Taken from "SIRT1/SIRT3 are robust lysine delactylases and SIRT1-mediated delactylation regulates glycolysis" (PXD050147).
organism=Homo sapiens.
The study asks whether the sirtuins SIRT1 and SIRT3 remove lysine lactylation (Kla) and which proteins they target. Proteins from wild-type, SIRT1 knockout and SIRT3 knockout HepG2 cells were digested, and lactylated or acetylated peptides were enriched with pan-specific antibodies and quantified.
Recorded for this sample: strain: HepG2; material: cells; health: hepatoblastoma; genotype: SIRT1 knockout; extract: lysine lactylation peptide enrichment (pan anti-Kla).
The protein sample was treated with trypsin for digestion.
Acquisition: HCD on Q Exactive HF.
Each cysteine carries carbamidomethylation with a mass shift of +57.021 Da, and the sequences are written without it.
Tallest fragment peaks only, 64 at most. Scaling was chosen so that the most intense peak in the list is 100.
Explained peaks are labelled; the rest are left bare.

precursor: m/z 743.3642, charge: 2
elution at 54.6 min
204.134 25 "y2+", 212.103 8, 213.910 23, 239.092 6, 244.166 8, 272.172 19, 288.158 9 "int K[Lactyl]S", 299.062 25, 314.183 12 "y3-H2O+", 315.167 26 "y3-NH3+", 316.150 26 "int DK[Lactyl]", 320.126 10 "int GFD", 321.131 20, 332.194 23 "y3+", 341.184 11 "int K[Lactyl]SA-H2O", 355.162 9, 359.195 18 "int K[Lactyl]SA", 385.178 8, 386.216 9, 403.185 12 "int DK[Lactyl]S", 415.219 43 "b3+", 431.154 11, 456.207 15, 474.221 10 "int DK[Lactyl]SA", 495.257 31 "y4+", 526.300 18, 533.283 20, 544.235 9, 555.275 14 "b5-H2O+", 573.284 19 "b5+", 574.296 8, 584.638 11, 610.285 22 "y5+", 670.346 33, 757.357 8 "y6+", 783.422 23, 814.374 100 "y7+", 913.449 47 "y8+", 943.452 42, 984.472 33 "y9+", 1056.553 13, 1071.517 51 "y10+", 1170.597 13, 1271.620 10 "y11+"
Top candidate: VDK[Lactyl]SAVGFDYQGK (75%)
Precursor neutral mass: 1484.714 Da